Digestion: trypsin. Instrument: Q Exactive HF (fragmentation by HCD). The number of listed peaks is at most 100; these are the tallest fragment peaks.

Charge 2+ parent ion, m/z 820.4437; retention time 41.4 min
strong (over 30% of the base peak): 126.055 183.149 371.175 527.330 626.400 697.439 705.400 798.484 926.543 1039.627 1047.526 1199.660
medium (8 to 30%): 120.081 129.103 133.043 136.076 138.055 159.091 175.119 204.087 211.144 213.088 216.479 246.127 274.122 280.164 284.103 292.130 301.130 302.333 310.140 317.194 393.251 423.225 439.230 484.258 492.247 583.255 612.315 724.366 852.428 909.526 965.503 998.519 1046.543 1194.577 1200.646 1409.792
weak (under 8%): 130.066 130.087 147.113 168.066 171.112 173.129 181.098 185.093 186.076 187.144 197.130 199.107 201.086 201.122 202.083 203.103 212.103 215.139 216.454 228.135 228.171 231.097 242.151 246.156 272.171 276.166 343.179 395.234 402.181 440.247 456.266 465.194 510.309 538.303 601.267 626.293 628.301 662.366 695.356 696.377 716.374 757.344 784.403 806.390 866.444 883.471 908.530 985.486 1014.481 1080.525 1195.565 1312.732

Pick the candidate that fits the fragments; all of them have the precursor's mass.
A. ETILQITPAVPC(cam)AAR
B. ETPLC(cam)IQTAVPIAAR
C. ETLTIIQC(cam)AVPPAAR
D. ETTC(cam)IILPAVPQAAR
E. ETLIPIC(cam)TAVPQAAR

B

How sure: 99%
Explained peaks:
ion	m/z
imm(C(cam))	133.04
internal-AV	171.11
y1	175.12
internal-TP-H2O	181.10
internal-PL-CO	183.15
internal-VP	197.13
internal-TP	199.11
a2	203.10
internal-PL	211.14
b2-H2O	213.09
b2	231.10
internal-IQ	242.15
internal-LC(cam)-CO	246.13
y2	246.16
internal-LC(cam)	274.12
b3-H2O	310.14
y3	317.19
internal-PLC(cam)	371.18
internal-C(cam)IQ	402.18
b4-H2O	423.23
internal-PLC(cam)I	484.26
y5-NH3	510.31
y5	527.33
b5-H2O	583.26
b5	601.27
internal-PLC(cam)IQ	612.32
y6	626.40
y7	697.44
y13++	705.40
y8	798.48
y9-H2O	908.53
y9-NH3	909.53
y9	926.54
y10	1039.63
y11	1199.66
y12	1312.73
y13	1409.79